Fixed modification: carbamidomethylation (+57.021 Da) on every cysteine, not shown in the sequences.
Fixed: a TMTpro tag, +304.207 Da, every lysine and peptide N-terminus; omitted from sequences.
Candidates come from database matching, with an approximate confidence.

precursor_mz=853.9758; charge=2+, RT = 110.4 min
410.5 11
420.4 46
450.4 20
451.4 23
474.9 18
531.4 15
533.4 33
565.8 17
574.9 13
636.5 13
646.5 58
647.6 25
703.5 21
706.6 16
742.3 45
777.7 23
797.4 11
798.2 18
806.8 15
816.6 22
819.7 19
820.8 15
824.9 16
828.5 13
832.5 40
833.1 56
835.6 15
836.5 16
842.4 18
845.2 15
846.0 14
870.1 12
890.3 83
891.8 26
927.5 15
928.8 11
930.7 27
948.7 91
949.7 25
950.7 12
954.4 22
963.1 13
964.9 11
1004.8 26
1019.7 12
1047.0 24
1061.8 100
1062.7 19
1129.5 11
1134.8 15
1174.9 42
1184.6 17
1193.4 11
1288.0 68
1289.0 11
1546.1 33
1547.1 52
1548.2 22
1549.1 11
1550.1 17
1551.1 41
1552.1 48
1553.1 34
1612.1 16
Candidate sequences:
1. DLLMNLGQEITR | almost certain, 99%
Modified residues: only the fixed ones; Monoisotopic mass: 1705.9357 Da; Precursor error: +0.8 ppm; Bonds covered: 6 of 11; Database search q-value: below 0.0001; Protein's organism: Homo sapiens; Observed mass: 1705.937 Da; Order not fixed by the main ion series: G7-R12
Fragment ions:
- y6, 703.5
- y7 +L, 816.6
- y8 +N, 930.7
- y9^2+ +M, 531.4
- y10 +L, 1174.9
- y11 +L, 1288.0
- b1 +D, 420.4
- b2 +L, 533.4
- b4 +LM, 777.7
- b5 +N, 891.8
- b6 +L, 1004.8
- y5 or b3, 646.5
- y9 or b7, 1061.8
- parent-H2O^2+, 845.2
- y11 isotope, 1289.0

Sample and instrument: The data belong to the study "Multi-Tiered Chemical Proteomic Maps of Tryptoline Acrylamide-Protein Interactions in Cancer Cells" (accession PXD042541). Sample species: Homo sapiens. Sample details: strain: Ramos; material: cells. Digest: trypsin. Fragmentation: CID. Fragment tolerance: 0.5 m/z.